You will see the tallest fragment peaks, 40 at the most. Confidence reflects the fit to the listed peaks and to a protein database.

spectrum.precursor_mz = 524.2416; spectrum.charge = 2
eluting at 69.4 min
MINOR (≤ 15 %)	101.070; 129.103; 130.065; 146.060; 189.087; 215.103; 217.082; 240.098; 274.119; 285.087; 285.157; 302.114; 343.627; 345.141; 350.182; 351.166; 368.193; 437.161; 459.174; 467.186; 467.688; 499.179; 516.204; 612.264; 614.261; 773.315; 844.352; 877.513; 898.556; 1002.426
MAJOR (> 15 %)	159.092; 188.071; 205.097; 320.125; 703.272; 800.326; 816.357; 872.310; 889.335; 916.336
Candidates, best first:
- SEQNGIVDW (confidence 0.99)
Mods: none
Calculated monoisotopic mass: 1046.4669 Da
Precursor mass error: +1.7 ppm
Explained intensity: 30%
Precursor neutral mass: 1046.469 Da
Order not fixed by the main ion series: S1-E2, N4-G5, I6-V7
What each peak is:
205.097	y1
320.125	y2
217.082	b2
345.141	b3
516.204	b5
302.114	y2-H2O
499.179	b5-NH3
612.264	b6-NH3
189.087	a2
285.157	int(NGI)
101.070	Imm-Q
159.092	Imm-W

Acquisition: Species of origin: Homo sapiens. The workflow contained no protease digestion step. Acquisition was done on Orbitrap Fusion.